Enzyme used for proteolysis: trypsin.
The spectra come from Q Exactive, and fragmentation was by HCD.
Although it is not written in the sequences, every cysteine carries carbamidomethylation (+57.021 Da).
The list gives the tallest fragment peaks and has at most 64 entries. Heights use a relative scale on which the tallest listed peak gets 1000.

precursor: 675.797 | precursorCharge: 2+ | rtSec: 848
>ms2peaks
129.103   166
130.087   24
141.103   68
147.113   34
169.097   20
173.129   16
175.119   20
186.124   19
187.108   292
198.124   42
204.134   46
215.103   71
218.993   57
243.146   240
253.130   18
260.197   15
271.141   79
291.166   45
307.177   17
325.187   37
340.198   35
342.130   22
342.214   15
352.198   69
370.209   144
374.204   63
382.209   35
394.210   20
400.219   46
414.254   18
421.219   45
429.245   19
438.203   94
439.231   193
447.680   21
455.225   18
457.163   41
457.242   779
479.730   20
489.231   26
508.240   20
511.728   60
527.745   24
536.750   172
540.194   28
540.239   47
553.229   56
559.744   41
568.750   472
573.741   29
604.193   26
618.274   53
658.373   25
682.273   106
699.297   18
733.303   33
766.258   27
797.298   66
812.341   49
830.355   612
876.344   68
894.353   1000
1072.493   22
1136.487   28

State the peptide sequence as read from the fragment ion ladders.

The precursor has m/z 675.797 and charge 2+, which gives a neutral mass of 1349.579 Da.

Stepping through the y ions from the C-terminus, beginning from water plus a proton (19.018):
y1 147.113: +128.095 = K
y2 204.134: +57.021 = G
y3 291.166: +87.032 = S
y4 438.203: +147.037 = M(+15.99)
y5 553.229: +115.026 = D
y6 682.273: +129.044 = E
y7 797.298: +115.025 = D
y8 894.353: +97.055 = P
y ion 1136.487: +242.134 = a gap that fits E + L/I, or K + N (order open)
MH+ exceeds the last y ion by 214.10, corresponding to a gap that fits D + V (order open)

For the b series, read from the N-terminus and start from a proton (1.007):
b2 215.103: +214.096 = a gap that fits D + V (order open)
b ion 457.242: +242.139 = a gap that fits E + L/I, or K + N (order open)

Putting the steps together: (214.096 Da)(242.139 Da)PDEDM[+15.9949]SGK. This is not a full sequence.

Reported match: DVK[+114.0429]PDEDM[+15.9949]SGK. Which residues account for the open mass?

DV weighs 214.095, for the gap of 214.096.
K[+114.0429] weighs 242.138, for the gap of 242.139.
Peptide mass: 1349.577 Da (calculated).

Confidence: secure, 99%
Explained peaks:
* 129.103 = y(1)-H2O
* 130.087 = y(1)-NH3
* 147.113 = y(1)
* 186.124 = y(2)-H2O
* 187.108 = a(2)
* 204.134 = y(2)
* 215.103 = b(2)
* 291.166 = y(3)
* 340.198 = int K[+114.0429]P
* 342.130 = int PDE
* 342.214 = int VK[+114.0429]
* 374.204 = y(4)-CH4SO
* 429.245 = a(3)
* 438.203 = y(4)
* 439.231 = b(3)-H2O
* 447.680 = y(8)²⁺
* 455.225 = int K[+114.0429]PD
* 457.242 = b(3)
* 489.231 = y(5)-CH4SO
* 536.750 = y(9)-CH4SO²⁺
* 553.229 = y(5)
* 559.744 = y(9)-H2O²⁺
* 568.750 = y(9)²⁺
* 604.193 = int PDEDM[+15.9949]
* 618.274 = y(6)-CH4SO
* 682.273 = y(6)
* 733.303 = y(7)-CH4SO
* 797.298 = y(7)
* 830.355 = y(8)-CH4SO
* 876.344 = y(8)-H2O
* 894.353 = y(8)
* 1072.493 = y(9)-CH4SO
* 1136.487 = y(9)